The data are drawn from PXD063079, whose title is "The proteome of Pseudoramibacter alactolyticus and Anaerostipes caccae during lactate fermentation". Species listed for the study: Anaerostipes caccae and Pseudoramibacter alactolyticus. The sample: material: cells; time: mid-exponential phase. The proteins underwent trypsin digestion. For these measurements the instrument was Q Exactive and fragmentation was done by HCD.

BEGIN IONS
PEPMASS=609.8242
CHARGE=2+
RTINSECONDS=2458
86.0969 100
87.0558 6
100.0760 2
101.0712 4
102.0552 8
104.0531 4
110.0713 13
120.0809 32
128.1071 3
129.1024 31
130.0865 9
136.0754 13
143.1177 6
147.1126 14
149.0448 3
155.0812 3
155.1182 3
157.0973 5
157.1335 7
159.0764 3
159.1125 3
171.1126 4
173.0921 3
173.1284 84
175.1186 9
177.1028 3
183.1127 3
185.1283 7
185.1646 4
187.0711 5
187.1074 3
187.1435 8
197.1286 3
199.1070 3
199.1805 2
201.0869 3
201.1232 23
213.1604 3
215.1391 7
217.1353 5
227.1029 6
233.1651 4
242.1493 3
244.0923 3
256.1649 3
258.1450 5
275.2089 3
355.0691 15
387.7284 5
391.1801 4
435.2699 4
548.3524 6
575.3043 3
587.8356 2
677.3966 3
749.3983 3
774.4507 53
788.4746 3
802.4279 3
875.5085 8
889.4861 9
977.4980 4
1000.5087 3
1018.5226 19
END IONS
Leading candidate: SIEDPEIFLR (99%)
Mods: none | Protein match: dTDP-glucose 4,6-dehydratase (rfbB, E6MDK6) | Protein's organism: Pseudoramibacter alactolyticus | Measured neutral mass: 1217.634 Da | Stretches of unproven order: S1-I2, E3-D4, F8-L9
Peak annotations: 175.1186 y1; 435.2699 y3; 548.3524 y4; 677.3966 y5; 774.4507 y6; 387.7284 y6++; 1018.5226 y8; 201.1232 b2; 1000.5087 y8-H2O; 183.1127 b2-H2O; 173.1284 a2; 199.1070 int PE-CO; 227.1029 int PE; 86.0969 imm L/I; 102.0552 imm E; 120.0809 imm F